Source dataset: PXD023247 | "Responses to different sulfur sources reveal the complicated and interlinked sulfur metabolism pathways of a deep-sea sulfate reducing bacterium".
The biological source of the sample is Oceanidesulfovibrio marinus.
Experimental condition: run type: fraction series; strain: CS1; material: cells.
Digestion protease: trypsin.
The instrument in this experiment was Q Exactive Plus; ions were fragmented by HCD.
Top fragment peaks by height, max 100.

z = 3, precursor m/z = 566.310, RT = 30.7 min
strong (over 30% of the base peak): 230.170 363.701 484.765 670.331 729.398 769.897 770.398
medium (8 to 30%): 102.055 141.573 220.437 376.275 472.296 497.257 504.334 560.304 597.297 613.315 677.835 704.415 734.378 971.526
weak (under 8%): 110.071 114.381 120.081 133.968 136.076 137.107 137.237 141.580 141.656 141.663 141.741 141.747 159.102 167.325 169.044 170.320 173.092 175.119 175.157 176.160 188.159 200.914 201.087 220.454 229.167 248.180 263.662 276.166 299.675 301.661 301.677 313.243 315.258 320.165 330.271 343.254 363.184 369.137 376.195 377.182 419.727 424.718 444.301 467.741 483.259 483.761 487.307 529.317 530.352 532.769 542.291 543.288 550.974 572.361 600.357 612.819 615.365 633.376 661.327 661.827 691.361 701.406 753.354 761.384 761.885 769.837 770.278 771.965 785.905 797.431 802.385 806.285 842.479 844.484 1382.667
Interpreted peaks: 102.055: imm. E | 230.170: cleaved tag | 315.258: a1 | 343.254: b1 | 376.275: y1 | 444.301: a2 | 472.296: b2 | 484.765: y6++ | 487.307: y2-NH3 | 504.334: y2 | 529.317: b3 | 560.304: prec-H2O+++ | 572.361: a4 | 600.357: b4 | 613.315: y9++ | 615.365: y3-H2O | 633.376: y3 | 677.835: y10++ | 701.406: a5 | 704.415: y4 | 729.398: b5 | 842.479: b6
Peptide candidates:
1. [TMT6plex]-LEGAELEAEQK[TMT6plex] plus a sodium ion in place of a proton (+21.982 Da), site not determined, high
Source protein: sulfate adenylyltransferase (sat, A0A6P1ZKR7)